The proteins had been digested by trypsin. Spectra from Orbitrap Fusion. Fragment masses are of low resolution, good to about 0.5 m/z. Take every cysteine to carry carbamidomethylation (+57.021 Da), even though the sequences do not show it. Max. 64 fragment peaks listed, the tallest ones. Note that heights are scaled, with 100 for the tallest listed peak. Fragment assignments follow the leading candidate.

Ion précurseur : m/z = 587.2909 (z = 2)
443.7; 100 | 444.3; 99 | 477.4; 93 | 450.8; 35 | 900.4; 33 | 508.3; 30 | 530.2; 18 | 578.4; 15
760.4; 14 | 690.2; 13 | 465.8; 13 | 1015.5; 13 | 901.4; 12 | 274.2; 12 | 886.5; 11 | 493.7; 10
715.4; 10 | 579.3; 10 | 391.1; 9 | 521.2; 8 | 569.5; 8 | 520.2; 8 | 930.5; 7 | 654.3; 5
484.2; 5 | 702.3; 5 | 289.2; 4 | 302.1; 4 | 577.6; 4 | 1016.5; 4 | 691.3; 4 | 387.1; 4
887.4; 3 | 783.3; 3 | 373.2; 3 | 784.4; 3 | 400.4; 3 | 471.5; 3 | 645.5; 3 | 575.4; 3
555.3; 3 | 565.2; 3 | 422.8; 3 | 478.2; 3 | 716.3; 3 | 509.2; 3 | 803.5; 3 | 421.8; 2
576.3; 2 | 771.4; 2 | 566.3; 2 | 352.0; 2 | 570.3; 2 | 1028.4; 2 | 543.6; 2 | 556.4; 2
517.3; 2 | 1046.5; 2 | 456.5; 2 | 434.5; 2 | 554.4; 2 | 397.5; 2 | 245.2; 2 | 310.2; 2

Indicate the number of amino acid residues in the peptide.
Residue count: 11.

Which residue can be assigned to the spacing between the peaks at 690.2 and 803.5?
The step is 113.3; leucine or isoleucine (L/I) has residue mass 113.1 and matches it.

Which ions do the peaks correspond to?
* 391.1 = y3
* 520.2 = y4
* 690.2 = y6
* 803.5 = y7
* 900.4 = y8
* 450.8 = y8(2+)
* 1015.5 = y9
* 508.3 = y9(2+)
* 274.2 = b3
* 484.2 = b5
* 654.3 = b7
* 783.3 = b8
* 373.2 = y3-H2O
* 565.2 = b6-H2O
* 555.3 = a6
* 578.4 = precursor-H2O(2+)
* 691.3 = y6 iso1
* 901.4 = y8 iso1
* 1016.5 = y9 iso1

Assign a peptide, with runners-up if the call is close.
SADPIVAESER, firm, 99%